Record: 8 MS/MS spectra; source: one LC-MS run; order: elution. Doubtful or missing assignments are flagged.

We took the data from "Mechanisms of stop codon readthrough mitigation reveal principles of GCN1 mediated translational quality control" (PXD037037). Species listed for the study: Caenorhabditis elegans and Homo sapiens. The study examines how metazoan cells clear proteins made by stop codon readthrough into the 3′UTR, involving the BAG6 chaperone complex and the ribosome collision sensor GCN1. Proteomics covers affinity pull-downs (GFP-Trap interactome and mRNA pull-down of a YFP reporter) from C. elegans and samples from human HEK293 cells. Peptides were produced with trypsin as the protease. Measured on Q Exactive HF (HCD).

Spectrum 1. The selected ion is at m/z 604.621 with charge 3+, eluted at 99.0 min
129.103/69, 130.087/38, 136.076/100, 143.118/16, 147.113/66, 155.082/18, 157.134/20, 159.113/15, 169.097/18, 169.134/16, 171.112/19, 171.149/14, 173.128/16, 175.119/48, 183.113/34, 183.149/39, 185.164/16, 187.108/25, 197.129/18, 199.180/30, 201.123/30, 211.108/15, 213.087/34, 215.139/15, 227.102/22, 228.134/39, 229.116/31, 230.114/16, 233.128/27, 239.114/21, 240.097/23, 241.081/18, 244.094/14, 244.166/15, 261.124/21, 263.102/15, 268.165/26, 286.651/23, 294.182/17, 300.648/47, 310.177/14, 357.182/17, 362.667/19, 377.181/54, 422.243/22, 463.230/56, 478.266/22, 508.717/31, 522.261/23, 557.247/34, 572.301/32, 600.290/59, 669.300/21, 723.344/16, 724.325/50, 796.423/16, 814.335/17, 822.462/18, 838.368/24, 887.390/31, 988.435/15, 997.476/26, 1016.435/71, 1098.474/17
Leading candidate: [Delta:H(2)C(2)]-VDRPDDYEPPVQQEV (confidence 30%)
Measured neutral mass: 1810.841 Da
Assignments:
129.103/69 unknown, 130.087/38 unknown, 136.076/100 imm Y, 143.118/16 unknown, 147.113/66 unknown, 155.082/18 unknown, 157.134/20 unknown, 159.113/15 unknown, 169.097/18 unknown, 169.134/16 unknown, 171.112/19 unknown, 171.149/14 unknown, 173.128/16 unknown, 175.119/48 unknown, 183.113/34 unknown, 183.149/39 unknown, 185.164/16 unknown, 187.108/25 unknown, 197.129/18 unknown, 199.180/30 unknown, 201.123/30 unknown, 211.108/15 unknown, 213.087/34 unknown, 215.139/15 unknown, 227.102/22 unknown, 228.134/39 unknown, 229.116/31 y2-H2O, 230.114/16 unknown, 233.128/27 unknown, 239.114/21 unknown, 240.097/23 unknown, 241.081/18 unknown, 244.094/14 unknown, 244.166/15 unknown, 261.124/21 unknown, 263.102/15 unknown, 268.165/26 unknown, 286.651/23 unknown, 294.182/17 internal PPV, 300.648/47 unknown, 310.177/14 unknown, 357.182/17 y3-H2O, 362.667/19 b6^2+, 377.181/54 unknown, 422.243/22 internal PPVQ, 463.230/56 unknown, 478.266/22 unknown, 508.717/31 b8^2+, 522.261/23 unknown, 557.247/34 b9^2+, 572.301/32 unknown, 600.290/59 unknown, 669.300/21 unknown, 723.344/16 unknown, 724.325/50 b6, 796.423/16 y7, 814.335/17 unknown, 822.462/18 unknown, 838.368/24 unknown, 887.390/31 b7, 988.435/15 a8, 997.476/26 unknown, 1016.435/71 b8, 1098.474/17 unknown

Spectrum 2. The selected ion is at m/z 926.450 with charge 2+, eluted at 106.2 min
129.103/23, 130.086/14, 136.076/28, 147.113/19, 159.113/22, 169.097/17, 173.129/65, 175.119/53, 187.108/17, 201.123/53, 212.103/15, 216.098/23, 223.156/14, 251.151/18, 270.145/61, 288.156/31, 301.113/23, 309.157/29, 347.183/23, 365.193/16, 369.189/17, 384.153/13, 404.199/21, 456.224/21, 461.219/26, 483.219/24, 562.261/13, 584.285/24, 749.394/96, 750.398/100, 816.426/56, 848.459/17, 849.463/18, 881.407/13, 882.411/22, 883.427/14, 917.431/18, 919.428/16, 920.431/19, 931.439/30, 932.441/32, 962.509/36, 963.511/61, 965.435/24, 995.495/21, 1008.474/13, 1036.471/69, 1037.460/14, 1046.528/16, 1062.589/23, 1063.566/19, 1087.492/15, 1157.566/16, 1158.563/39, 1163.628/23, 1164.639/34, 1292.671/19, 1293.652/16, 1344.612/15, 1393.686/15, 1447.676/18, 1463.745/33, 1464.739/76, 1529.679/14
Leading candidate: HINPTGETDAPPNFQTL (confidence 70%)
Measured neutral mass: 1850.885 Da
Assignments:
129.103/23 unknown, 130.086/14 unknown, 136.076/28 unknown, 147.113/19 unknown, 159.113/22 unknown, 169.097/17 unknown, 173.129/65 unknown, 175.119/53 unknown, 187.108/17 unknown, 201.123/53 unknown, 212.103/15 unknown, 216.098/23 unknown, 223.156/14 a2, 251.151/18 b2, 270.145/61 unknown, 288.156/31 unknown, 301.113/23 unknown, 309.157/29 unknown, 347.183/23 b3-H2O, 365.193/16 b3, 369.189/17 unknown, 384.153/13 unknown, 404.199/21 unknown, 456.224/21 unknown, 461.219/26 unknown, 483.219/24 b9^2+, 562.261/13 unknown, 584.285/24 unknown, 749.394/96 unknown, 750.398/100 unknown, 816.426/56 y7, 848.459/17 unknown, 849.463/18 unknown, 881.407/13 unknown, 882.411/22 unknown, 883.427/14 unknown, 917.431/18 unknown, 919.428/16 unknown, 920.431/19 unknown, 931.439/30 unknown, 932.441/32 unknown, 962.509/36 unknown, 963.511/61 unknown, 965.435/24 b9, 995.495/21 unknown, 1008.474/13 a10, 1036.471/69 b10, 1037.460/14 unknown, 1046.528/16 unknown, 1062.589/23 unknown, 1063.566/19 unknown, 1087.492/15 unknown, 1157.566/16 unknown, 1158.563/39 unknown, 1163.628/23 unknown, 1164.639/34 unknown, 1292.671/19 unknown, 1293.652/16 unknown, 1344.612/15 b13, 1393.686/15 unknown, 1447.676/18 unknown, 1463.745/33 unknown, 1464.739/76 unknown, 1529.679/14 unknown

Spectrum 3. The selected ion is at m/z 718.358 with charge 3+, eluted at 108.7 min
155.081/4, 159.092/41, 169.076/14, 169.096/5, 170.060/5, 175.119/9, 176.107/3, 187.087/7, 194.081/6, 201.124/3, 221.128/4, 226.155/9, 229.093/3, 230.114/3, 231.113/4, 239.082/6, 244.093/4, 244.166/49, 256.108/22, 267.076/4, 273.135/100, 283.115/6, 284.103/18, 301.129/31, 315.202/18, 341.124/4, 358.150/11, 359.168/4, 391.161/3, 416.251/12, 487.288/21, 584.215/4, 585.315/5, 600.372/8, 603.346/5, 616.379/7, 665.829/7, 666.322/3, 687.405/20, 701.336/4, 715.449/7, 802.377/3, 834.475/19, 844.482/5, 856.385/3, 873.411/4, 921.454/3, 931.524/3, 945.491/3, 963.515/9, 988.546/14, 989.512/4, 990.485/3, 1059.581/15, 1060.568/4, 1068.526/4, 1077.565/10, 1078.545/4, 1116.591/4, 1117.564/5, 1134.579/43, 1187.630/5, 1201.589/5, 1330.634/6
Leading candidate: ATQAATQAAAGAAFNQATQGRF via the M+1 peak (confidence 55%)
Measured neutral mass: 2152.052 Da (M+1 peak)
Assignments:
155.081/4 b2-H2O, 159.092/41 unknown, 169.076/14 unknown, 169.096/5 unknown, 170.060/5 unknown, 175.119/9 unknown, 176.107/3 unknown, 187.087/7 unknown, 194.081/6 unknown, 201.124/3 unknown, 221.128/4 unknown, 226.155/9 unknown, 229.093/3 unknown, 230.114/3 unknown, 231.113/4 unknown, 239.082/6 unknown, 244.093/4 unknown, 244.166/49 unknown, 256.108/22 unknown, 267.076/4 unknown, 273.135/100 unknown, 283.115/6 unknown, 284.103/18 unknown, 301.129/31 unknown, 315.202/18 unknown, 341.124/4 unknown, 358.150/11 unknown, 359.168/4 unknown, 391.161/3 unknown, 416.251/12 unknown, 487.288/21 unknown, 584.215/4 unknown, 585.315/5 unknown, 600.372/8 unknown, 603.346/5 unknown, 616.379/7 unknown, 665.829/7 unknown, 666.322/3 unknown, 687.405/20 unknown, 701.336/4 unknown, 715.449/7 unknown, 802.377/3 unknown, 834.475/19 unknown, 844.482/5 unknown, 856.385/3 unknown, 873.411/4 unknown, 921.454/3 y8, 931.524/3 unknown, 945.491/3 unknown, 963.515/9 unknown, 988.546/14 unknown, 989.512/4 unknown, 990.485/3 y20^2+, 1059.581/15 unknown, 1060.568/4 unknown, 1068.526/4 y9, 1077.565/10 unknown, 1078.545/4 unknown, 1116.591/4 unknown, 1117.564/5 unknown, 1134.579/43 unknown, 1187.630/5 unknown, 1201.589/5 unknown, 1330.634/6 unknown

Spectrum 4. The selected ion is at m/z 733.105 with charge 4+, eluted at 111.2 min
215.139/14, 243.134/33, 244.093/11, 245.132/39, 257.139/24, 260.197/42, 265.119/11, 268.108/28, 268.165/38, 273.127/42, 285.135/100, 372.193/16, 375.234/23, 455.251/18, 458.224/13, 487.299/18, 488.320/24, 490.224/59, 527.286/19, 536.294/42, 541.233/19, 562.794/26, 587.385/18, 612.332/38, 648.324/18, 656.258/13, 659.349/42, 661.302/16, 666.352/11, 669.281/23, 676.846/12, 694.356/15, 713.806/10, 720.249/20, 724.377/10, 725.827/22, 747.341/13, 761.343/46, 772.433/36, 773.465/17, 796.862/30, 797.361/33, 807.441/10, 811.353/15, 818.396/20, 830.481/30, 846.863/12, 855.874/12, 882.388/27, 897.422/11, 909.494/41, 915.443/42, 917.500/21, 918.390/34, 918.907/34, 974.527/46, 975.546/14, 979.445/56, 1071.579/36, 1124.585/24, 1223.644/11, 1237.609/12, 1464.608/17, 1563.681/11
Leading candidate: FHPEDTHM[Oxidation]YHGGITAFPGSGGEVLSLR via the M+1 peak (confidence 65%); alternatively FHP[Oxidation]EDTHMYHGGITAFPGSGGEVLSLR via the M+1 peak (confidence 10%); alternatively FHPEDTHMYH[Oxidation]GGITAFPGSGGEVLSLR via the M+1 peak (confidence 5%); alternatively FHPEDTH[Oxidation]MYHGGITAFPGSGGEVLSLR via the M+1 peak (confidence 5%)
Measured neutral mass: 2928.391 Da (M+1 peak)
Assignments (first sequence):
215.139/14 unknown, 243.134/33 unknown, 244.093/11 internal GGE, 245.132/39 unknown, 257.139/24 a2, 260.197/42 unknown, 265.119/11 unknown, 268.108/28 unknown, 268.165/38 unknown, 273.127/42 unknown, 285.135/100 b2, 372.193/16 unknown, 375.234/23 y3, 455.251/18 unknown, 458.224/13 unknown, 487.299/18 unknown, 488.320/24 y4, 490.224/59 unknown, 527.286/19 y11-H2O^2+, 536.294/42 y11^2+, 541.233/19 unknown, 562.794/26 unknown, 587.385/18 y5, 612.332/38 unknown, 648.324/18 unknown, 656.258/13 b10^2+, 659.349/42 unknown, 661.302/16 unknown, 666.352/11 unknown, 669.281/23 unknown, 676.846/12 unknown, 694.356/15 unknown, 713.806/10 unknown, 720.249/20 unknown, 724.377/10 unknown, 725.827/22 unknown, 747.341/13 unknown, 761.343/46 unknown, 772.433/36 unknown, 773.465/17 y7, 796.862/30 unknown, 797.361/33 unknown, 807.441/10 unknown, 811.353/15 b14-H2O^2+, 818.396/20 unknown, 830.481/30 y8, 846.863/12 b15-H2O^2+, 855.874/12 b15^2+, 882.388/27 unknown, 897.422/11 unknown, 909.494/41 unknown, 915.443/42 unknown, 917.500/21 y9, 918.390/34 unknown, 918.907/34 unknown, 974.527/46 y10, 975.546/14 unknown, 979.445/56 unknown, 1071.579/36 y11, 1124.585/24 unknown, 1223.644/11 unknown, 1237.609/12 unknown, 1464.608/17 unknown, 1563.681/11 unknown

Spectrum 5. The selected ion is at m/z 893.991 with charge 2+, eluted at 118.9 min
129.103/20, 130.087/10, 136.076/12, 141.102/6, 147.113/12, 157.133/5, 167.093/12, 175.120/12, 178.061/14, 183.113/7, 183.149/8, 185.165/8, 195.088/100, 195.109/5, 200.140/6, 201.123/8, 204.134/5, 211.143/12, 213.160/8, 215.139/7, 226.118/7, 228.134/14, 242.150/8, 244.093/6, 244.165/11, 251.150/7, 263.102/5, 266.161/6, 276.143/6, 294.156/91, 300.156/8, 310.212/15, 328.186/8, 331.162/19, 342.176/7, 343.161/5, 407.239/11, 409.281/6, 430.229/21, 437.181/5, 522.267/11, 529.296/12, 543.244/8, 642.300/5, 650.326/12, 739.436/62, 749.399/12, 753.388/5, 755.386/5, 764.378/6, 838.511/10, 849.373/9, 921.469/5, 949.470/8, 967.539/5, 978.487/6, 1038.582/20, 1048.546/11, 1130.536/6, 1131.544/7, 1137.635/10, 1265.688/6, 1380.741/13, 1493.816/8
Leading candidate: GHVIDQVAEVPLVVSD[Dehydrated]K (confidence 75%); alternatively GHVIDQVAEVPLVVS[Dehydrated]DK (confidence 10%)
Measured neutral mass: 1785.967 Da
Assignments (first sequence):
129.103/20 y1-H2O, 130.087/10 y1-NH3, 136.076/12 unknown, 141.102/6 unknown, 147.113/12 y1, 157.133/5 unknown, 167.093/12 a2, 175.120/12 unknown, 178.061/14 unknown, 183.113/7 unknown, 183.149/8 internal PL-CO, 185.165/8 internal VI-CO, 195.088/100 b2, 195.109/5 unknown, 200.140/6 internal QV-CO, 201.123/8 unknown, 204.134/5 unknown, 211.143/12 internal PL, 213.160/8 internal VI, 215.139/7 unknown, 226.118/7 y2-H2O, 228.134/14 internal QV, 242.150/8 unknown, 244.093/6 internal DQ, 244.165/11 unknown, 251.150/7 unknown, 263.102/5 unknown, 266.161/6 a3, 276.143/6 b3-H2O, 294.156/91 b3, 300.156/8 internal VAE, 310.212/15 internal VPL, 328.186/8 internal VID, 331.162/19 y3, 342.176/7 unknown, 343.161/5 internal DQV, 407.239/11 b4, 409.281/6 internal VPLV, 430.229/21 y4, 437.181/5 unknown, 522.267/11 b5, 529.296/12 y5, 543.244/8 unknown, 642.300/5 unknown, 650.326/12 b6, 739.436/62 y7, 749.399/12 b7, 753.388/5 unknown, 755.386/5 unknown, 764.378/6 unknown, 838.511/10 y8, 849.373/9 unknown, 921.469/5 unknown, 949.470/8 b9, 967.539/5 y9, 978.487/6 unknown, 1038.582/20 y10, 1048.546/11 b10, 1130.536/6 unknown, 1131.544/7 unknown, 1137.635/10 y11, 1265.688/6 unknown, 1380.741/13 y13, 1493.816/8 y14

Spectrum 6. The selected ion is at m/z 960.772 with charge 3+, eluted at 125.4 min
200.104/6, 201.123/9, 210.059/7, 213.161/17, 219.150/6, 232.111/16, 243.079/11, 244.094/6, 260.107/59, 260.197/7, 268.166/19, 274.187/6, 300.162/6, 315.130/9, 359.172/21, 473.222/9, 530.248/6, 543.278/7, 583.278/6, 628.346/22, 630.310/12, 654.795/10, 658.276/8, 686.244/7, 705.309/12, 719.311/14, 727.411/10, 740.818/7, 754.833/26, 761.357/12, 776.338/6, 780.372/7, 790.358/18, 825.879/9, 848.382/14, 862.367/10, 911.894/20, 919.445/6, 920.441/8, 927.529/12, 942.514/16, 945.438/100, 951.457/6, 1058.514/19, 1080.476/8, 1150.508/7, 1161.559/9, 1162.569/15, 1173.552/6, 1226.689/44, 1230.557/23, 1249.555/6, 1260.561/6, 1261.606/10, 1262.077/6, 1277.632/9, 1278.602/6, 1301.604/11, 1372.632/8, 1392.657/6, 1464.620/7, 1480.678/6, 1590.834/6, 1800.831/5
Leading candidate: VC[Carbamidomethyl]VFGDQHHLDEAAAGDIPSMSAD[Dehydrated]DLK (confidence 40%); alternatively VC[Carbamidomethyl]VFGDQHHLDEAAAGDIPSMSADD[Dehydrated]LK (confidence 40%)
Measured neutral mass: 2879.294 Da
Assignments (first sequence):
200.104/6 internal AAG, 201.123/9 unknown, 210.059/7 unknown, 213.161/17 unknown, 219.150/6 unknown, 232.111/16 a2, 243.079/11 unknown, 244.094/6 internal DQ, 260.107/59 b2, 260.197/7 y2, 268.166/19 unknown, 274.187/6 unknown, 300.162/6 unknown, 315.130/9 internal AAGD, 359.172/21 b3, 473.222/9 y9^2+, 530.248/6 unknown, 543.278/7 y5, 583.278/6 unknown, 628.346/22 unknown, 630.310/12 y6, 654.795/10 b11^2+, 658.276/8 unknown, 686.244/7 unknown, 705.309/12 unknown, 719.311/14 b12^2+, 727.411/10 unknown, 740.818/7 unknown, 754.833/26 b13^2+, 761.357/12 y7, 776.338/6 unknown, 780.372/7 unknown, 790.358/18 b14^2+, 825.879/9 b15^2+, 848.382/14 y8, 862.367/10 unknown, 911.894/20 b17^2+, 919.445/6 unknown, 920.441/8 unknown, 927.529/12 unknown, 942.514/16 unknown, 945.438/100 y9, 951.457/6 unknown, 1058.514/19 y10, 1080.476/8 b9, 1150.508/7 y22-H2O^2+, 1161.559/9 unknown, 1162.569/15 unknown, 1173.552/6 y11, 1226.689/44 unknown, 1230.557/23 y12, 1249.555/6 unknown, 1260.561/6 unknown, 1261.606/10 unknown, 1262.077/6 unknown, 1277.632/9 unknown, 1278.602/6 unknown, 1301.604/11 y13, 1372.632/8 y14, 1392.657/6 unknown, 1464.620/7 unknown, 1480.678/6 unknown, 1590.834/6 unknown, 1800.831/5 y18

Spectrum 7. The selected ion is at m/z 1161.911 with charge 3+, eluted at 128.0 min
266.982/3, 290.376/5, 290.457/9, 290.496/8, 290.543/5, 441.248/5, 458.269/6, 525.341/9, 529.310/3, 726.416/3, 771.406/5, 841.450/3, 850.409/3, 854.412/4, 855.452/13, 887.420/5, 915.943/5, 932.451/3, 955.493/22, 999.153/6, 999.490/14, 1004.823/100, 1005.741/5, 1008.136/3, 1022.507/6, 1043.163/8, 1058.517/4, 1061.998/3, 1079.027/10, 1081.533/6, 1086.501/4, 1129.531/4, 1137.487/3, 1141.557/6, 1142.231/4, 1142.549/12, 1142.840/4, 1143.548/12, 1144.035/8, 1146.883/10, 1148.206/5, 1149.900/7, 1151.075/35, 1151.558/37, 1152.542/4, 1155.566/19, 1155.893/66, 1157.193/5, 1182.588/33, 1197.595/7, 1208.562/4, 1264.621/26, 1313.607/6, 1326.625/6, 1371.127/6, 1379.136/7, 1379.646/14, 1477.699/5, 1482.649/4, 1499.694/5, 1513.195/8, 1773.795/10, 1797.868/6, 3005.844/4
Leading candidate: LLEDVRNDLEELNRPGHNADTFYAGNAPVSR via the M+1 peak (confidence 90%)
Chemical formula: C149H232N46O51 | Intensity explained: 52% | Measured neutral mass: 3482.711 Da (M+1 peak) | Residues the ladder does not order: L1-E3, D4-R6, N7-D8, L9-E10, N13-R14, P15-D20, F22-Y23, A24-N26, P28-R31
Assignments:
266.982/3 unknown, 290.376/5 unknown, 290.457/9 unknown, 290.496/8 unknown, 290.543/5 unknown, 441.248/5 y4-NH3, 458.269/6 y4, 525.341/9 unknown, 529.310/3 y5, 726.416/3 b6, 771.406/5 y8, 841.450/3 unknown, 850.409/3 unknown, 854.412/4 unknown, 855.452/13 b14^2+, 887.420/5 y17^2+, 915.943/5 unknown, 932.451/3 unknown, 955.493/22 b8, 999.153/6 unknown, 999.490/14 unknown, 1004.823/100 unknown, 1005.741/5 unknown, 1008.136/3 unknown, 1022.507/6 y19^2+, 1043.163/8 y28^3+, 1058.517/4 unknown, 1061.998/3 unknown, 1079.027/10 y20^2+, 1081.533/6 y10, 1086.501/4 unknown, 1129.531/4 unknown, 1137.487/3 unknown, 1141.557/6 unknown, 1142.231/4 unknown, 1142.549/12 b20-NH3^2+, 1142.840/4 unknown, 1143.548/12 y21^2+, 1144.035/8 unknown, 1146.883/10 unknown, 1148.206/5 unknown, 1149.900/7 unknown, 1151.075/35 b20^2+, 1151.558/37 unknown, 1152.542/4 unknown, 1155.566/19 p-H2O^3+, 1155.893/66 p-NH3^3+, 1157.193/5 unknown, 1182.588/33 y11, 1197.595/7 b10, 1208.562/4 unknown, 1264.621/26 y23^2+, 1313.607/6 y24-NH3^2+, 1326.625/6 unknown, 1371.127/6 unknown, 1379.136/7 y25^2+, 1379.646/14 y25^2+ iso1, 1477.699/5 b26^2+, 1482.649/4 unknown, 1499.694/5 unknown, 1513.195/8 b27^2+, 1773.795/10 y17, 1797.868/6 unknown, 3005.844/4 unknown

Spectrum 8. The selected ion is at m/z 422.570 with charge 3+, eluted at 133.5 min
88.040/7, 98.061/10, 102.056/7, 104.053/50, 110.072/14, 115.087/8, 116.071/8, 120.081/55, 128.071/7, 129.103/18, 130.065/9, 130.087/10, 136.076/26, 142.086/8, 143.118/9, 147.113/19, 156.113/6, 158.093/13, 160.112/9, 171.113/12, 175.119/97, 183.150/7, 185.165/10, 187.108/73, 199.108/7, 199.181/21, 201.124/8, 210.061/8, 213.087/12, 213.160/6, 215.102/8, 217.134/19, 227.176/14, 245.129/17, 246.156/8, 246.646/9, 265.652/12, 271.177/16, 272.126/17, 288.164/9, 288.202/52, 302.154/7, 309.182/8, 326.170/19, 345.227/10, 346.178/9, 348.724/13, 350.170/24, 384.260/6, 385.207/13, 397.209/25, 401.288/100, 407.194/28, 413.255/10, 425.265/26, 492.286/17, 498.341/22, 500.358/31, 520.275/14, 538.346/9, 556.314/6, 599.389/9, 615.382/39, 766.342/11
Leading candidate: YK[Carboxymethyl]GIMDVLIR (confidence 70%)
Measured neutral mass: 1264.688 Da
Assignments:
88.040/7 imm D, 98.061/10 unknown, 102.056/7 unknown, 104.053/50 imm M, 110.072/14 unknown, 115.087/8 unknown, 116.071/8 unknown, 120.081/55 unknown, 128.071/7 unknown, 129.103/18 unknown, 130.065/9 unknown, 130.087/10 unknown, 136.076/26 imm Y, 142.086/8 unknown, 143.118/9 internal GI-CO, 147.113/19 unknown, 156.113/6 unknown, 158.093/13 y1-NH3, 160.112/9 unknown, 171.113/12 internal GI, 175.119/97 y1, 183.150/7 unknown, 185.165/10 internal VL-CO, 187.108/73 internal DV-CO, 199.108/7 unknown, 199.181/21 internal LI-CO, 201.124/8 unknown, 210.061/8 unknown, 213.087/12 unknown, 213.160/6 internal VL, 215.102/8 internal DV, 217.134/19 unknown, 227.176/14 internal LI, 245.129/17 unknown, 246.156/8 unknown, 246.646/9 unknown, 265.652/12 unknown, 271.177/16 y2-NH3, 272.126/17 unknown, 288.164/9 unknown, 288.202/52 y2, 302.154/7 internal GIM, 309.182/8 unknown, 326.170/19 unknown, 345.227/10 unknown, 346.178/9 unknown, 348.724/13 unknown, 350.170/24 b2, 384.260/6 y3-NH3, 385.207/13 unknown, 397.209/25 unknown, 401.288/100 y3, 407.194/28 b3, 413.255/10 unknown, 425.265/26 unknown, 492.286/17 unknown, 498.341/22 unknown, 500.358/31 y4, 520.275/14 b4, 538.346/9 unknown, 556.314/6 unknown, 599.389/9 unknown, 615.382/39 y5, 766.342/11 b6